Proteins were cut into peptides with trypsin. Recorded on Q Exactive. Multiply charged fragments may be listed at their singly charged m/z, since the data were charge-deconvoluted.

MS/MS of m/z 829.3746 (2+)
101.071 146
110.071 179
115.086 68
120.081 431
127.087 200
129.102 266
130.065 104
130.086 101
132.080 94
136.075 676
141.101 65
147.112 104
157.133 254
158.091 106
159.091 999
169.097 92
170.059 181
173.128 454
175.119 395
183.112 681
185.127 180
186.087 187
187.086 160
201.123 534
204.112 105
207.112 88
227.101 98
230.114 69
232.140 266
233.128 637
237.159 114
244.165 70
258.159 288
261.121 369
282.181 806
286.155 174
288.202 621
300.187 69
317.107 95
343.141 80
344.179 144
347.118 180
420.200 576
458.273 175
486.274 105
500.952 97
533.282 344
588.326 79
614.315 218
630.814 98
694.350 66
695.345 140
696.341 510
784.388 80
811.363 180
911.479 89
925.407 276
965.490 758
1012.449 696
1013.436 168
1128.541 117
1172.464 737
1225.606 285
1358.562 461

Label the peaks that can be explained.
imm(Y) (136.08), y1-17 (158.09), imm(W) (159.09), a2 (173.13), y1 (175.12), b2-18 (183.11), b2 (201.12), y2 (232.14), internal VW-28 (258.16), b3-18 (282.18), internal VW (286.16), b3 (300.19), internal SND (317.11), internal WC(+57.02) (347.12), y4 (420.20), a4 (458.27), b4 (486.27), y5 (533.28), y6 (696.34), y7 (811.36), y8 (925.41), y9 (1012.45), y10 (1172.46), y11 (1358.56)

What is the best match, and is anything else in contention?
VTVWC(+57.02)SNDYLGMGR (prob. 99%)

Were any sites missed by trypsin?
There are none.